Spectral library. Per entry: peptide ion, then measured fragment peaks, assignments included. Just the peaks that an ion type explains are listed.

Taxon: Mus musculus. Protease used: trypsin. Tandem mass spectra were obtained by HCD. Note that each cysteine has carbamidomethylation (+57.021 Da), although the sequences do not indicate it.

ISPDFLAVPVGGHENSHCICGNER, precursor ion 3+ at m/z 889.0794
120.081 [31] (F immonium)
173.128 [52] (a2)
175.119 [47] (y1)
185.092 [36] (int. SP)
201.123 [47] (b2)
213.087 [190] (int. PD)
300.119 [42] (int. SPD)
332.197 [39] (int. FLA)
360.155 [200] (int. PDF)
447.187 [37] (int. SPDF)
448.230 [34] (int. PVGGH)
473.239 [75] (int. PDFL)
475.225 [31] (y4)
544.277 [165] (int. PDFLA)
560.271 [49] (b5)
577.273 [33] (int. PVGGHE)
635.257 [59] (y5)
643.345 [57] (int. PDFLAV)
748.341 [34] (y6)
756.807 [47] (y12 2+)
785.318 [35] (y13 2+)
813.829 [155] (y14 2+)
863.363 [52] (y15 2+)
902.884 [65] (y16-H2O 2+)
903.380 [126] (y16-NH3 2+)
908.372 [65] (y7)
911.888 [1000] (y16 2+)
961.423 [181] (y17 2+)
996.942 [166] (y18 2+)
1045.427 [44] (y8)
1053.484 [72] (y19 2+)
1132.462 [39] (y9)
1246.505 [59] (y10)
1375.547 [40] (y11)
1822.772 [34] (y16)
Assignment confidence: 99%

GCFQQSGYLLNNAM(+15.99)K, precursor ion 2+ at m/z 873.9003
101.071 [759] (Q immonium)
120.081 [733] (F immonium)
129.102 [477] (y1-H2O)
130.086 [193] (y1-NH3)
136.076 [338] (Y immonium)
147.113 [299] (y1)
190.064 [135] (a2)
200.139 [145] (int. LN-CO)
218.059 [1000] (b2)
228.134 [127] (int. LN)
276.134 [398] (int. FQ)
294.148 [195] (y2)
365.128 [268] (b3)
479.229 [214] (y4)
493.186 [138] (b4)
529.273 [223] (y5-CH4SO)
593.271 [411] (y5)
642.359 [200] (y6-CH4SO)
706.356 [327] (y6)
755.442 [178] (y7-CH4SO)
819.441 [294] (y7)
975.526 [242] (y9-CH4SO)
982.502 [133] (y8)
1039.526 [318] (y9)
1062.559 [432] (y10-CH4SO)
1126.557 [421] (y10)
1190.624 [131] (y11-CH4SO)
1237.589 [192] (y11-NH3)
1254.617 [257] (y11)
Assignment confidence: 99%

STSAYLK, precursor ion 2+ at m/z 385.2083
129.103 [314] (y1-H2O)
130.087 [173] (y1-NH3)
136.076 [685] (Y immonium)
147.114 [441] (y1)
159.077 [61] (int. SA)
161.093 [932] (a2)
171.077 [333] (b2-H2O)
189.088 [460] (b2)
235.109 [52] (int. AY)
242.188 [54] (y2-H2O)
249.161 [85] (int. YL-CO)
258.110 [69] (b3-H2O)
260.198 [469] (y2)
277.156 [34] (int. YL)
304.131 [39] (int. SAY-H2O)
322.142 [602] (int. SAY)
376.204 [41] (parent-H2O 2+)
423.190 [39] (int. TSAY)
423.263 [312] (y3)
435.227 [51] (int. SAYL)
494.300 [242] (y4)
581.333 [1000] (y5)
682.380 [147] (y6)
Assignment confidence: 99%

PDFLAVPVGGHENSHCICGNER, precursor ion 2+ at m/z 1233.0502
175.119 [116] (y1)
213.087 [260] (b2)
261.160 [68] (int. FL)
332.161 [56] (a3)
332.197 [136] (int. FLA)
360.155 [538] (b3)
445.245 [157] (a4)
447.224 [56] (int. DFLA)
473.240 [322] (b4)
475.225 [79] (y4)
516.282 [346] (a5)
526.266 [64] (b5-H2O)
544.277 [1000] (b5)
615.350 [181] (a6)
635.257 [129] (y5)
643.345 [311] (b6)
740.399 [52] (b7)
748.342 [68] (y6)
813.829 [96] (y14 2+)
902.885 [57] (y16-H2O 2+)
903.381 [118] (y16-NH3 2+)
908.372 [116] (y7)
911.889 [812] (y16 2+)
961.424 [167] (y17 2+)
996.942 [66] (y18 2+)
1045.430 [79] (y8)
1127.019 [87] (y20 2+)
1127.520 [132] (y20 2+ iso1)
1132.462 [68] (y9)
1224.552 [100] (parent-NH3 2+)
1246.506 [103] (y10)
1375.549 [72] (y11)
1569.630 [49] (y13)
1626.650 [120] (y14)
1805.752 [69] (y16-NH3)
1822.773 [606] (y16)
Assignment confidence: 90%